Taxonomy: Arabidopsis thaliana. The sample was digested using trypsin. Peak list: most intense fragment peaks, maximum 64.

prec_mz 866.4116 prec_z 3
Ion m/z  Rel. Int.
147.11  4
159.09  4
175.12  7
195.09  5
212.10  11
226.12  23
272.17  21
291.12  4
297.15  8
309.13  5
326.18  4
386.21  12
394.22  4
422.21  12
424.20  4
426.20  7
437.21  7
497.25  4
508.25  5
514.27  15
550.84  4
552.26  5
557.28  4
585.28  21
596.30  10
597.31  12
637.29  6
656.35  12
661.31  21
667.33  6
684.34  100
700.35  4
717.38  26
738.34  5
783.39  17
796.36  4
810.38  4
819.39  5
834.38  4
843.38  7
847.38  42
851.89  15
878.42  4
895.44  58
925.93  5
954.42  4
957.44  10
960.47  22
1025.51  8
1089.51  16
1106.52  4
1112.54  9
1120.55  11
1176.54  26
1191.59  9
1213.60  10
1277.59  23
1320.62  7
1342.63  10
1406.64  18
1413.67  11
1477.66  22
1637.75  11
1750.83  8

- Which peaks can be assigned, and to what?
  175.12 y1 +R
272.17 y2 +P
386.21 y3 +N
514.27 y4 +Q
661.31 y5 +M(+15.99)
847.38 y6 +W
424.20 y6++
960.47 y7 +I
1089.51 y8 +E
1176.54 y9 +S
1277.59 y10 +T
1406.64 y11 +E
1477.66 y12 +A
851.89 y14++ +PQ
957.44 y16++ +PN
195.09 b2 +HG
309.13 b3 +N
422.21 b4 +I
585.28 b5 +Y
684.34 b6 +V
895.44 b8 +PN
1120.55 b10 +PQ
1191.59 b11 +A
596.30 b11++
1320.62 b12 +E
1637.75 b15 +TSE
1750.83 b16 +I
497.25 y4-NH3
597.31 y5-CH4SO
783.39 y6-CH4SO
1025.51 y8-CH4SO
1112.54 y9-CH4SO
1213.60 y10-CH4SO
1342.63 y11-CH4SO
1413.67 y12-CH4SO
843.38 y14-NH3++
291.12 b3-H2O
878.42 b8-NH3
552.26 b10-NH3++
810.38 b15-H2O++
394.22 a4
557.28 a5
656.35 a6
212.10 int(PN)
297.15 int(PQA)
426.20 int(PQAE)
437.21 int(PNPQ)
508.25 int(PNPQA)
637.29 int(PNPQAE)
159.09 W immonium

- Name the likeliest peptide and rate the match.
  HGNIYVPNPQAETSEIWM(+15.99)QNPR [0.99]

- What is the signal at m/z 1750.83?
  mz=1750.83; ion=b16; description=the first 16 residues (HGNIYVPNPQAETSEI), charge 1+

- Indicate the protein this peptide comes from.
  GBF-interacting protein 1 N-terminal domain-containing protein (Q9LVK1), residues 728 to 749 (other genes whose proteins hold it: 4).

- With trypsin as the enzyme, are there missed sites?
  None were missed.